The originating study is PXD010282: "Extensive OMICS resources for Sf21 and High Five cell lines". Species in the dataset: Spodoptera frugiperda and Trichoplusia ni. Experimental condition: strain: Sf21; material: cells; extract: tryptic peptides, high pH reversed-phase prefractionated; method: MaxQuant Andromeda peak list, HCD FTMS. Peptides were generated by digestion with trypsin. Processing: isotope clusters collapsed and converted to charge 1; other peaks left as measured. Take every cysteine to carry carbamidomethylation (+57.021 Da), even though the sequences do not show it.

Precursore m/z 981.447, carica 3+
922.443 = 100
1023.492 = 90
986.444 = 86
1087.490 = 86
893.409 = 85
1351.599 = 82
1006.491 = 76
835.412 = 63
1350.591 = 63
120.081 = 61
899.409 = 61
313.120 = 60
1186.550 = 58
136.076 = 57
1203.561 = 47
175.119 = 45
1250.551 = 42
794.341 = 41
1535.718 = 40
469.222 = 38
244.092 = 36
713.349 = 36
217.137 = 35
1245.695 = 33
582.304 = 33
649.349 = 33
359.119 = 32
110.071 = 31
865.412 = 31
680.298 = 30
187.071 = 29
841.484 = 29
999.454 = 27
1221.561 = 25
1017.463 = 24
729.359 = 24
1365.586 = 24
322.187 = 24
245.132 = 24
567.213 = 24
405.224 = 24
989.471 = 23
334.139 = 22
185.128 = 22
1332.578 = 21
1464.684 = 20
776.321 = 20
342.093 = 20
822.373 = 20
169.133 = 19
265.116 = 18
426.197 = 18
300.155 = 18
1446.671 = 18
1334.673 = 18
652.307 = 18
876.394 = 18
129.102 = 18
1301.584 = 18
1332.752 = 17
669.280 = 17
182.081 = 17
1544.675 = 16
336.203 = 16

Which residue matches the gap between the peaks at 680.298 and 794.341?
Between the peaks lies a gap of 114.043, matching asparagine (N), for which the residue mass is 114.043.

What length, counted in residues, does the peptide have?
Length: 27 residues.

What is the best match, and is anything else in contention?
AN(+0.98)GEGHLNVLGTGLDQDYTSGEMIM(+15.99)FR
ID confidence: 0.95
Also possible: -

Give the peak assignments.
922.443 (y_8-CH4SO+), 1023.492 (y_9-CH4SO+), 986.444 (y_8+), 1087.490 (y_9+), 893.409 (b_9+), 1006.491 (b_10+), 835.412 (y_7-CH4SO+), 120.081 (immonium F), 899.409 (y_7+), 1186.550 (y_10-CH4SO+), 136.076 (immonium Y), 175.119 (y_1+), 1250.551 (y_10+), 794.341 (b_8+), 469.222 (y_3+), 244.092 (b_3+), 713.349 (y_5+), 217.137 (internal MI-CO), 582.304 (y_4+), 649.349 (y_5-CH4SO+), 359.119 (internal DQD), 110.071 (immonium H), 865.412 (a_9+), 680.298 (b_7+), 187.071 (b_2+), 1365.586 (y_11+), 322.187 (y_2+), 245.132 (internal MI), 567.213 (b_6+), 405.224 (y_3-CH4SO+), 989.471 (b_10-NH3+), 265.116 (internal YT), 1334.673 (b_14+), 652.307 (a_7+), 1301.584 (y_11-CH4SO+), 1544.675 (y_13-CH4SO+)

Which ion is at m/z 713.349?
The ion y_5+ gives the peak at m/z 713.349; it corresponds to the last 5 residues (MIMFR), charge 1+.